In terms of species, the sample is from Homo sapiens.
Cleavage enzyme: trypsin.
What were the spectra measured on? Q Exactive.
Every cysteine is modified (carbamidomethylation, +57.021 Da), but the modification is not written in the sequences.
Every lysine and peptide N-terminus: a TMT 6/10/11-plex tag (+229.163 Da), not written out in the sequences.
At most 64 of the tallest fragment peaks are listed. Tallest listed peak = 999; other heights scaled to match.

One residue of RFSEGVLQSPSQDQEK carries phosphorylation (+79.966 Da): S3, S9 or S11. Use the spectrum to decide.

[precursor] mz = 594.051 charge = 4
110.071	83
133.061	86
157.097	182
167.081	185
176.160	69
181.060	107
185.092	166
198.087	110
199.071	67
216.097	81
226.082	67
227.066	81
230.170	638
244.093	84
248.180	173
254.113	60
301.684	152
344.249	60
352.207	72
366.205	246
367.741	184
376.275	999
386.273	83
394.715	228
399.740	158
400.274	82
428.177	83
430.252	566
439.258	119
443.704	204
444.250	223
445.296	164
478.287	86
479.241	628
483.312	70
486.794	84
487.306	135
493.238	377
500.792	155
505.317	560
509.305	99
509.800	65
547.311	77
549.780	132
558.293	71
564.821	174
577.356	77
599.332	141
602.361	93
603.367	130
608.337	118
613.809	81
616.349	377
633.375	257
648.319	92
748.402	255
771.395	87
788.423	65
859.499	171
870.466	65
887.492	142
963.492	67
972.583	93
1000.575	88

The residue carrying it is S3: RFS[+79.9663]EGVLQSPSQDQEK. The ions b5 2+ at 443.704, b6 2+ at 493.238 and b7 2+ at 549.780 fit S3 and not S9. Compatible with b5 2+ at 443.704, b6 2+ at 493.238 and b7 2+ at 549.780: S3. Not compatible: S11.

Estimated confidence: firm
Peaks accounted for: 376.275 = y1; 505.317 = y2; 633.375 = y3; 748.402 = y4; 963.492 = y6; 386.273 = b1; 443.704 = b5 2+; 493.238 = b6 2+; 549.780 = b7 2+; 613.809 = b8 2+; 487.306 = y2-H2O; 616.349 = y3-NH3; 602.361 = b3-H3PO4; 301.684 = b3-H3PO4 2+; 366.205 = b4-H3PO4 2+; 788.423 = b5-H3PO4; 394.715 = b5-H3PO4 2+; 887.492 = b6-H3PO4; 444.250 = b6-H3PO4 2+; 1000.575 = b7-H3PO4; 500.792 = b7-H3PO4 2+; 564.821 = b8-H3PO4 2+; 608.337 = b9-H3PO4 2+; 648.319 = b9-H2O 2+; 157.097 = internal-GV; 167.081 = internal-SP-H2O; 185.092 = internal-SP; 198.087 = internal-QS-H2O; 216.097 = internal-QS; 244.093 = internal-QD; 428.177 = internal-PSQD; 230.170 = tag ion